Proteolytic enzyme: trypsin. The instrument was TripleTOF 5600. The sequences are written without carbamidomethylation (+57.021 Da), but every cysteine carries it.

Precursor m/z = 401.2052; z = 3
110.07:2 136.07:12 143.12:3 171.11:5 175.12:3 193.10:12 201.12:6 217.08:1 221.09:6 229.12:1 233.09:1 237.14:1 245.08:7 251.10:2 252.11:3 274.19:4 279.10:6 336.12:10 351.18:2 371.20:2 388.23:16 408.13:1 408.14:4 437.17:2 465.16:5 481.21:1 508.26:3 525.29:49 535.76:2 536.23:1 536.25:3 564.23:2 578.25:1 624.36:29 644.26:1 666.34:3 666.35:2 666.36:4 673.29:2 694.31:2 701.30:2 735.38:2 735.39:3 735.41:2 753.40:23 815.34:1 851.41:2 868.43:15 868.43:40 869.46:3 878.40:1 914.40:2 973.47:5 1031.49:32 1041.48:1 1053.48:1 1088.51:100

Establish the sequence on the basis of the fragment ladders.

The precursor m/z of 401.2052 at charge 3+ translates to a neutral mass of 1200.594 Da.

y ladder (C-terminus first), start = water + proton (19.018):
y1 175.12: +156.10 = R
y2 274.19: +99.07 = V
y3 388.23: +114.04 = N
y4 525.29: +137.06 = H
y5 624.36: +99.07 = V
y6 753.40: +129.04 = E
y7 868.43: +115.03 = D
y8 1031.49: +163.06 = Y
y9 1088.51: +57.02 = G
MH+ minus the last y ion: 113.09 = L/I

b ions: N-terminus first, starting mass one proton (1.007):
b2 171.11: +170.10 = a mass that would fit A + V, or G + L/I
b 578.25: +407.14 = a gap that this step does not resolve

Match = LGYDEVHNVR, mass (calc.) = 1200.589 Da. Telling L from I takes more than these masses.

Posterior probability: 99%
Ion assignments:
110.07	imm. H
136.07	imm. Y
143.12	a2
171.11	b2
175.12	y1
193.10	internal-GY-CO
201.12	internal-EV-CO
221.09	internal-GY
229.12	internal-EV
245.08	internal-DE
251.10	internal-YD-CO
252.11	internal-HN
274.19	y2
279.10	internal-YD
336.12	internal-GYD
371.20	y3-NH3
388.23	y3
408.14	internal-YDE
465.16	internal-GYDE
508.26	y4-NH3
525.29	y4
535.76	y9-H2O++
536.25	y9-NH3++
578.25	b5
624.36	y5
735.39	y6-H2O
753.40	y6
851.41	y7-NH3
868.43	y7
1031.49	y8
1088.51	y9